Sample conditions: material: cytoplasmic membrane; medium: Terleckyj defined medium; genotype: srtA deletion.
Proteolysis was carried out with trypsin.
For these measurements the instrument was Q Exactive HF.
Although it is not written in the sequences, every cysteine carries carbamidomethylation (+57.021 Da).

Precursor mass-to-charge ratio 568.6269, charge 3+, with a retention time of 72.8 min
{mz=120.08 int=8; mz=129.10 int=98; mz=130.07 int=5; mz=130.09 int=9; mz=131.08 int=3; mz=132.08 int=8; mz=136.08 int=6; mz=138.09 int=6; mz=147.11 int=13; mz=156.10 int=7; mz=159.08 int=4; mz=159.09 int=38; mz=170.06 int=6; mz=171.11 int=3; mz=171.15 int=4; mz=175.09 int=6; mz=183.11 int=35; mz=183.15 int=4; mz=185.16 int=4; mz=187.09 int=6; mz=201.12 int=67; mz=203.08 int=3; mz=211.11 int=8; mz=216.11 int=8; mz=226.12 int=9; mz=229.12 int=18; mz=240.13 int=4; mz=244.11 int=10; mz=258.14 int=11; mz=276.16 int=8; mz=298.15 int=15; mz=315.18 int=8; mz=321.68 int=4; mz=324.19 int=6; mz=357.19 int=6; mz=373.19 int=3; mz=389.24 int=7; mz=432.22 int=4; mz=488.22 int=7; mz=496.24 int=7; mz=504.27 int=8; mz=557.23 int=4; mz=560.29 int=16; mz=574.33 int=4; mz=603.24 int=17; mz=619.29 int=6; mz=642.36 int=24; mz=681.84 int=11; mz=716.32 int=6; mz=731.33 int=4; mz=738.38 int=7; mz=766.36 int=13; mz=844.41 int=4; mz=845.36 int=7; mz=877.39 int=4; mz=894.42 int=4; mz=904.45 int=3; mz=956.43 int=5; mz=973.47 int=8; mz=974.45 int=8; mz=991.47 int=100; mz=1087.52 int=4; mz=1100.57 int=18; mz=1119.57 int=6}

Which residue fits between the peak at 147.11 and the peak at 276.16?
A difference of 129.05 is observed; it matches glutamate (E), residue mass 129.04.

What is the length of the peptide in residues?
Residue count: 14.

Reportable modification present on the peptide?
No, none.

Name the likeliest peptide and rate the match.
EVLGWKPQFDDIEK, 99%

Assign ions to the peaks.
147.11 -> y1, 276.16 -> y2, 389.24 -> y3, 504.27 -> y4, 619.29 -> y5, 766.36 -> y6, 894.42 -> y7, 991.47 -> y8, 496.24 -> y8++, 1119.57 -> y9, 560.29 -> y9++, 681.84 -> y11++, 738.38 -> y12++, 229.12 -> b2, 129.10 -> y1-H2O, 130.09 -> y1-NH3, 258.14 -> y2-H2O, 130.07 -> y2-NH3++, 877.39 -> y7-NH3, 973.47 -> y8-H2O, 974.45 -> y8-NH3, 211.11 -> b2-H2O, 324.19 -> b3-H2O, 201.12 -> a2, 171.11 -> internal LG, 216.11 -> internal GW-CO, 226.12 -> internal PQ, 244.11 -> internal GW, 315.18 -> internal WK, 357.19 -> internal LGW, 373.19 -> internal PQF, 488.22 -> internal PQFD, 603.24 -> internal PQFDD, 716.32 -> internal PQFDDI, 120.08 -> Imm-F, 159.09 -> Imm-W